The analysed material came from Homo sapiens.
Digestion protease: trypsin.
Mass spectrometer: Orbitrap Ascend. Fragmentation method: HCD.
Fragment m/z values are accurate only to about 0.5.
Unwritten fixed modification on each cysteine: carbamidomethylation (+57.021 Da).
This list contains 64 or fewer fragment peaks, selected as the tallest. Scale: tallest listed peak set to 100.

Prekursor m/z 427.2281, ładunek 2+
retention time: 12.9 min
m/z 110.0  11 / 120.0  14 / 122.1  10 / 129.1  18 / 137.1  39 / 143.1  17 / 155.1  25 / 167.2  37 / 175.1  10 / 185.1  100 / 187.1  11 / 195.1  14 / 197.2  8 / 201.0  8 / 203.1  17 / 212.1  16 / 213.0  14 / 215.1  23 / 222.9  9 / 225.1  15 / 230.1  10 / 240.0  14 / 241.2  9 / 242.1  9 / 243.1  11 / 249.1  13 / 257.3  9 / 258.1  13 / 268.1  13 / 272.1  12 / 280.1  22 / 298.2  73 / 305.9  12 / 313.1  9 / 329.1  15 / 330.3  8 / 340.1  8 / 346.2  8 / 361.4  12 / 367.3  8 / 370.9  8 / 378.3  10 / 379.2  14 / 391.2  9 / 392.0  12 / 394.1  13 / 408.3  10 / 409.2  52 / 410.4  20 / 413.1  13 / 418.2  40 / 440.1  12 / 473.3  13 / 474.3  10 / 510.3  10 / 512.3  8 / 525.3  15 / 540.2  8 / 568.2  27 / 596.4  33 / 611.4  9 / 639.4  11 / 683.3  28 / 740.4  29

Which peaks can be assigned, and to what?
ion	m/z
y1	155.1
y2	268.1
y4	525.3
y5	596.4
b2	258.1
b3	329.1
y1-H2O	137.1
y3-H2O	378.3
b2-H2O	240.0
b4-H2O	440.1
b5-H2O	568.2
a2	230.1
precursor-H2O^2	418.2

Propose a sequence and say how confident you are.
QEAEQLK[+8.0142]
Match confidence: 95%

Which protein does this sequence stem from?
Guanine nucleotide-binding protein G(I)/G(S)/G(T) subunit beta-3 (GNB3, P16520), residues 9 to 15 (shared; other genes: 1).

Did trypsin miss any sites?
Count: 0.

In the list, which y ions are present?
y1, y2, y4 and y5.

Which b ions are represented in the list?
b2 and b3.